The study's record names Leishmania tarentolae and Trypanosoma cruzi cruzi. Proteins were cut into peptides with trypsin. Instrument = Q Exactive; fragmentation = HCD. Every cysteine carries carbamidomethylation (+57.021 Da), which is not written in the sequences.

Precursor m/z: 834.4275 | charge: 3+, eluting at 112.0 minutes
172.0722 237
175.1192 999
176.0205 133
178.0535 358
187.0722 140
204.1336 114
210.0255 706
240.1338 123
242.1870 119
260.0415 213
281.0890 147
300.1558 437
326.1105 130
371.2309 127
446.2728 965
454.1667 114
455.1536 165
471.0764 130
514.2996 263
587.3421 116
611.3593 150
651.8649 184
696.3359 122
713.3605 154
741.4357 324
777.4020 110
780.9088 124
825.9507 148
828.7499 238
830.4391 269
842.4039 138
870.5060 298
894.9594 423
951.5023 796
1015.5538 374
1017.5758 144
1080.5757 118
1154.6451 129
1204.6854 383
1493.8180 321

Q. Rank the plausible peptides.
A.
  GNGNEKLEVEEERFPVLDASLR, 0.99

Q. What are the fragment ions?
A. 172.07: b2, 175.12: y1, 187.07: internal DA, 242.19: internal KL, 300.16: internal LDA, 326.11: b4-NH3, 371.23: internal EKL, 446.27: y4, 454.17: b5-H2O, 455.15: b5-NH3, 587.34: y10++, 651.86: y11++, 696.34: b7-NH3, 713.36: b7, 777.40: y20+++, 780.91: y13++, 828.75: p-NH3+++, 830.44: y14++, 842.40: b8, 870.51: y8, 894.96: y15++, 951.50: y16++, 1015.55: y17++, 1017.58: y9